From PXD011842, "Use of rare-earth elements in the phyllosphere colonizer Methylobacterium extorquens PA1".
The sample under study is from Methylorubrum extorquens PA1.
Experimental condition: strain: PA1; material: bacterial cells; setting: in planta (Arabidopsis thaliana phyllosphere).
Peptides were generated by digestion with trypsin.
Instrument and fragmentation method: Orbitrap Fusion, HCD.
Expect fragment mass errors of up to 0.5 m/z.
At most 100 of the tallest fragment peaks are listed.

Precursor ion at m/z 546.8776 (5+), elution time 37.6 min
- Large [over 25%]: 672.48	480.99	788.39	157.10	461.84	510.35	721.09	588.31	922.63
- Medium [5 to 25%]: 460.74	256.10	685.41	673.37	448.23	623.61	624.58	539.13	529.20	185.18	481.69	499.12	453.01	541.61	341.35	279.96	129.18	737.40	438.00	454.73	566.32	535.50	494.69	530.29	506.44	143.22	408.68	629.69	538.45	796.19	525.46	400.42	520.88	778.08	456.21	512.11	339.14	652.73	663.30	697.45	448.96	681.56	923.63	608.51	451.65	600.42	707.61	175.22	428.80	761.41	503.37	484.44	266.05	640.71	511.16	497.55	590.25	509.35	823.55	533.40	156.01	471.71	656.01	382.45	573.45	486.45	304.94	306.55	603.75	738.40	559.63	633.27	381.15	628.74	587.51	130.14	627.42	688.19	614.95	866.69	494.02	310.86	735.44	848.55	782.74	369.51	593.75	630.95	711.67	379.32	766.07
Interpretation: LAAIPNRPKDDVPPGADEHGNVEYR
Certainty: confident, 98%
Modifications: none
Mass error: -0.2 ppm
Backbone bonds with an ion: 8 of 24
Taxon: Methylorubrum extorquens
Measured neutral mass: 2729.352 Da
Peak labels: 672.48 [y12^2] | 480.99 [y13^3] | 788.39 [y21^3] | 157.10 [a2 or y1-H2O] | 721.09 [y13^2] | 256.10 [b3] | 185.18 [b2] | 737.40 [y6] | 566.32 [y4] | 175.22 [y1] | 738.40 [y6 isotope]